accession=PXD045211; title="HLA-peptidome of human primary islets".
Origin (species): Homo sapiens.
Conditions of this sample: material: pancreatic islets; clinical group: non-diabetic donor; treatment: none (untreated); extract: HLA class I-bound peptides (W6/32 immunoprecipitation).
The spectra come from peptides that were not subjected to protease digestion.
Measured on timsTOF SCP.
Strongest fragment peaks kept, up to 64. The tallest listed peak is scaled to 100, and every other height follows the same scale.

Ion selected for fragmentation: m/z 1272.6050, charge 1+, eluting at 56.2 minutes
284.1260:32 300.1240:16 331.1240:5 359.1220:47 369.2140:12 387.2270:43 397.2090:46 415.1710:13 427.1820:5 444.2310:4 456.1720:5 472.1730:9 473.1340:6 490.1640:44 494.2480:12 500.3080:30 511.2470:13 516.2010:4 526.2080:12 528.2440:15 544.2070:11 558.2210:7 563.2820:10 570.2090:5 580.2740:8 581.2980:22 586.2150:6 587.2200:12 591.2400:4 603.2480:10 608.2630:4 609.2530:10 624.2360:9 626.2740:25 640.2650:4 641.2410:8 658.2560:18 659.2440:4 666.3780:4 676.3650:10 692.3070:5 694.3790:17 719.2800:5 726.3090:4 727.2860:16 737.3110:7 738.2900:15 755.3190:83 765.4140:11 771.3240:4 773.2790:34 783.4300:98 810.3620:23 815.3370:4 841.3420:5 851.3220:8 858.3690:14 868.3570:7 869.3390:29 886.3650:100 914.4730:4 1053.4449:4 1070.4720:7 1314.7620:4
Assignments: {"y4": 387.2270, "y5 +L": 500.3080, "y8 +PAD": 783.4300, "y9 +M": 914.4730, "b3 +NDE": 359.1220, "b4 +M": 490.1640, "b5 +P": 587.2200, "b6 +A": 658.2560, "b7 +D": 773.2790, "b8 +L": 886.3650, "y4-H2O": 369.2140, "y8-H2O": 765.4140, "b8-H2O": 868.3570, "b8-NH3": 869.3390, "a3": 331.1240, "a8": 858.3690, "internal PAD": 284.1260, "internal PADL": 397.2090, "internal MPAD": 415.1710, "internal PADLPS": 581.2980}
Peptide candidates:
  NDEMPADLPSLA: secure
Formula: C53H85N13O21S
Bond coverage: 6 of 11
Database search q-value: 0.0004
Protein match: Albumin (ALB, P02768)
Position in protein: 319-330
Organism: Homo sapiens
Observed mass: 1271.598 Da